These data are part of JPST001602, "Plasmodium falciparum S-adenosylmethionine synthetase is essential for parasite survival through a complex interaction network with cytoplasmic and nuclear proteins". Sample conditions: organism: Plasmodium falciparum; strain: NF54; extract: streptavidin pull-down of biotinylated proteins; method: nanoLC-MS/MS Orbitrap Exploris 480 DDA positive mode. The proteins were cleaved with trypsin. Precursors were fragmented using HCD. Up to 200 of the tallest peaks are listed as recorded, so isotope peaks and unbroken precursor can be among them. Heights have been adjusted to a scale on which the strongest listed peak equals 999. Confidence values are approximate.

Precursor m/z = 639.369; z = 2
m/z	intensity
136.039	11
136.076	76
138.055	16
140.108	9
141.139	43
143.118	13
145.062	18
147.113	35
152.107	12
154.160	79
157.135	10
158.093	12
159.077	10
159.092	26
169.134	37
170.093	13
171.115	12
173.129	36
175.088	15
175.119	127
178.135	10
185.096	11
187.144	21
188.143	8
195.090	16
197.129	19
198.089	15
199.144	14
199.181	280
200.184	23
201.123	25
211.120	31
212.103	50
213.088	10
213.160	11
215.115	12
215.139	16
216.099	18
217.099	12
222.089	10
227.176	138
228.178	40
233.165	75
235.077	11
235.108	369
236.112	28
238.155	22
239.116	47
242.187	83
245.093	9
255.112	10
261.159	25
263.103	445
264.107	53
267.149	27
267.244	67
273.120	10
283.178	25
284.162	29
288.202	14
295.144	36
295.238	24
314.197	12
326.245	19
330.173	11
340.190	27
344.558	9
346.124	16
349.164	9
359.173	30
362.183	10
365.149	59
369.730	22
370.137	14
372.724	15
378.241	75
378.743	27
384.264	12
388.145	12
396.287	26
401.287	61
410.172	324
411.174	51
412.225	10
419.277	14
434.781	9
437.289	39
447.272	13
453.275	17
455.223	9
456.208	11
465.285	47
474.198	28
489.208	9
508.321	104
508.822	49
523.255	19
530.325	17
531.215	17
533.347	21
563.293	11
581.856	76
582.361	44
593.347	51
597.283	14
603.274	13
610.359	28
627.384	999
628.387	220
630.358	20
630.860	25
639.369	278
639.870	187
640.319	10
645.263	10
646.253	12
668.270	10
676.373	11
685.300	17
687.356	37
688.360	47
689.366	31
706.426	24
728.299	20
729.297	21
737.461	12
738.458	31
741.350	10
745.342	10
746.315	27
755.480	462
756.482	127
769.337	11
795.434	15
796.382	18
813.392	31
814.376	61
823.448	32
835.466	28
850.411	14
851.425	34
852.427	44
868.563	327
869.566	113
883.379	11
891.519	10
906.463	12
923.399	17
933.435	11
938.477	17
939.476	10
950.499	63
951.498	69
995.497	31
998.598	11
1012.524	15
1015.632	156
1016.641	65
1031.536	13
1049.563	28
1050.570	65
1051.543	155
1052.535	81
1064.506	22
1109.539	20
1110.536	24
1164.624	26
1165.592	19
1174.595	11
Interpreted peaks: 158.093 y(1)-17; 175.119 y(1); 199.181 internal LL-28; 200.184 internal LL-28 M+1; 227.176 internal LL; 228.178 internal LL M+1; 233.165 internal FL-28; 235.108 a(2); 236.112 a(2) M+1; 242.187 internal LK; 245.093 b(2)-18; 261.159 internal FL; 263.103 b(2); 264.107 b(2) M+1; 267.149 internal FF-28; 288.202 y(2); 295.144 internal FF; 314.197 y(5)^2; 340.190 internal PEL; 369.730 y(6)-17^2; 378.241 y(6)^2; 378.743 y(6)^2 M+1; 384.264 y(3)-17; 401.287 y(3); 410.172 b(3); 411.174 b(3) M+1; 434.781 y(7)^2; 453.275 internal PELL; 508.321 y(8)^2; 508.822 y(8)^2 M+1; 523.255 b(4); 581.856 y(9)^2; 582.361 y(9)^2 M+1; 610.359 y(5)-17; 627.384 y(5); 628.387 y(5) M+1; 630.358 parent-18^2; 630.860 parent-17^2; 639.369 parent^2; 639.870 parent^2 M+1; 738.458 y(6)-17; 755.480 y(6); 756.482 y(6) M+1; 868.563 y(7); 869.566 y(7) M+1; 998.598 y(8)-17; 1015.632 y(8); 1016.641 y(8) M+1
Best candidate: DFFLKPELLR - high, 99%
Matched intensity: 66%; Neutral mass: 1276.723 Da; Order taken from the database: P6-E7